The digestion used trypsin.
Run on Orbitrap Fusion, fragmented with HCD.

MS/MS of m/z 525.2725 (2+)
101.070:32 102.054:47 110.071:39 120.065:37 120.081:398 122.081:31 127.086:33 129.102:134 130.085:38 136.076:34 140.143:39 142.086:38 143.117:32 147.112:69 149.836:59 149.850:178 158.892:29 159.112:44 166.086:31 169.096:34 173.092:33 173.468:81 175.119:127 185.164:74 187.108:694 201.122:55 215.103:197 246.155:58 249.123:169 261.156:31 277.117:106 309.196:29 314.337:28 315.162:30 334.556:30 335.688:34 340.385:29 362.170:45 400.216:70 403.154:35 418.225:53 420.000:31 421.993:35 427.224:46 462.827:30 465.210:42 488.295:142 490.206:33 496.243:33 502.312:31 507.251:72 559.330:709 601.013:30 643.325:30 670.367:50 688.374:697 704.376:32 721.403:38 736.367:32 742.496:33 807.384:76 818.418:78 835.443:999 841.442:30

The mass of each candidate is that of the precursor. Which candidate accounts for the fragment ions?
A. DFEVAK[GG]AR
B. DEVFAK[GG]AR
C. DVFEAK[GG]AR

C
The b and y ion matches total 4 for A, 4 for B and 9 for C.

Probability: 0.99
Explained peaks: {"102.054": "E immonium", "120.081": "F immonium", "175.119": "y1", "187.108": "a2", "215.103": "b2", "246.155": "y2", "249.123": "int FE-CO", "277.117": "int FE", "335.688": "y5-H2O^2", "362.170": "b3", "418.225": "y6^2", "488.295": "y3", "559.330": "y4", "670.367": "y5-H2O", "688.374": "y5", "818.418": "y6-NH3", "835.443": "y6"}